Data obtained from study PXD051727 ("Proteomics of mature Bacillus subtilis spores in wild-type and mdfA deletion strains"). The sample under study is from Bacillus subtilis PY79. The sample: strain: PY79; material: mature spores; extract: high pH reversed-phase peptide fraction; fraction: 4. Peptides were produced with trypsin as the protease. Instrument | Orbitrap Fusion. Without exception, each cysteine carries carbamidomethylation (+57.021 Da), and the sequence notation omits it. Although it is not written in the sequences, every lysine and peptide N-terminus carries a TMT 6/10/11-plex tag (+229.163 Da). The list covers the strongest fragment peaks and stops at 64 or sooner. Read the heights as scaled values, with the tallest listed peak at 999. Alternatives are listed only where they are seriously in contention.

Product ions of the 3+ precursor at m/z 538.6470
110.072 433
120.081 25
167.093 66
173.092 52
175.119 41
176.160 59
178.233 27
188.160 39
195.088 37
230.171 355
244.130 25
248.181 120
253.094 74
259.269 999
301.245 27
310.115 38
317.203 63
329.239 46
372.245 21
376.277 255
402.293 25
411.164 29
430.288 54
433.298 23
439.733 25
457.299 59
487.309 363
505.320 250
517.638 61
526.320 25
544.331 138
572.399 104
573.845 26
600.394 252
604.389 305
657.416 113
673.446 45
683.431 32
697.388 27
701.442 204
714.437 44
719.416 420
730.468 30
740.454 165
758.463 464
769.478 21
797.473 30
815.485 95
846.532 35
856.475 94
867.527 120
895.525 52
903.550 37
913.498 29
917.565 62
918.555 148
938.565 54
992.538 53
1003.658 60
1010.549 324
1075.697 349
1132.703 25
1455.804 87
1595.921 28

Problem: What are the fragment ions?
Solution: 376.277 y1 +K, 505.320 y2 +E, 604.389 y3 +V, 719.416 y4 +D, 856.475 y5 +H, 913.498 y6 +G, 317.203 b1 +S, 430.288 b2 +L, 487.309 b3 +G, 600.394 b4 +L, 701.442 b5 +T, 758.463 b6 +G, 895.525 b7 +H, 1010.549 b8 +D, 683.431 b5-H2O, 740.454 b6-H2O, 992.538 b8-H2O, 402.293 a2, 572.399 a4, 673.446 a5, 730.468 a6, 867.527 a7, 167.093 internal GH-CO, 195.088 internal GH, 253.094 internal HD, 310.115 internal GHD, 411.164 internal TGHD, 110.072 imm(H), 230.171 cleaved tag

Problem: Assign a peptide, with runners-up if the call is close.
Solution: SLGLTGHDVEK (almost certain, 99%)

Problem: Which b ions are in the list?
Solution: b1, b2, b3, b4, b5, b6, b7 and b8.

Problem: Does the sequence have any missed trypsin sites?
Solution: Count: 0.